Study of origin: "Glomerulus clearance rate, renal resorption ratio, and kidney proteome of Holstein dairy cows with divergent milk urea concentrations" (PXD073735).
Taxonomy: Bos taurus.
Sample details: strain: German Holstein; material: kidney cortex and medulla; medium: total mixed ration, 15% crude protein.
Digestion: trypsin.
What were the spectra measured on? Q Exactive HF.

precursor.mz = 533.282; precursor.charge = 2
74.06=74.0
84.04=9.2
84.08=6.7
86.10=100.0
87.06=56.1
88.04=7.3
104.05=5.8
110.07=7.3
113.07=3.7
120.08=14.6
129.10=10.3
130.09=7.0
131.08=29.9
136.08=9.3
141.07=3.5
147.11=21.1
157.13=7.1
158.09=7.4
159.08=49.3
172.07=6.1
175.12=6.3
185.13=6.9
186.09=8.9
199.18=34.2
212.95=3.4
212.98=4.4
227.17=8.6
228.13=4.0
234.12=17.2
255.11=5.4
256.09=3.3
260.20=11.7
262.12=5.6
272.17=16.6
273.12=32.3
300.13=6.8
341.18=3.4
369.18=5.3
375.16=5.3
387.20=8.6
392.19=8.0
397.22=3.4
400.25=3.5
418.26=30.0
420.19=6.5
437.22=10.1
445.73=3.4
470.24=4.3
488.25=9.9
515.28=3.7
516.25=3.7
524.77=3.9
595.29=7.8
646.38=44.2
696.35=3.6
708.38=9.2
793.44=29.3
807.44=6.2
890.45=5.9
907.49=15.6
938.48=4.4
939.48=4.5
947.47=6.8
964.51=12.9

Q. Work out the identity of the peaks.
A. y1+ (147.11) | y2+ (260.20) | y4+ (418.26) | y6+ (646.38) | y7+ (793.44) | y7++ (397.22) | y8+ (907.49) | y9+ (964.51) | b2+ (159.08) | b3+ (273.12) | b4+ (420.19) | y1-H2O+ (129.10) | y1-NH3+ (130.09) | y4-H2O+ (400.25) | y5-H2O+ (515.28) | y8-NH3++ (445.73) | b2-H2O+ (141.07) | b3-H2O+ (255.11) | b3-NH3+ (256.09) | b5-NH3+ (516.25) | a1+ (74.06) | a2+ (131.08) | a4+ (392.19) | precursor-NH3++ (524.77) | int. GN (172.07) | int. NF-CO (234.12) | int. NF (262.12) | immonium K-NH3 (84.08) | immonium L/I (86.10) | immonium N (87.06) | immonium D (88.04) | immonium F (120.08)

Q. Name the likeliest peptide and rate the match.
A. TGNFLDGTLK
Estimated confidence: 0.99

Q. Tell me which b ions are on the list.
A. b2, b3 and b4.

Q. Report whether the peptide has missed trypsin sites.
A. The peptide contains none.

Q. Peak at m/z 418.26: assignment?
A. The identity of the m/z 418.26 peak is y4+: the last 4 residues (GTLK), charge 1+.

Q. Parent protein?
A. Galactose mutarotase (GALM, Q5EA79), residues 282 to 291.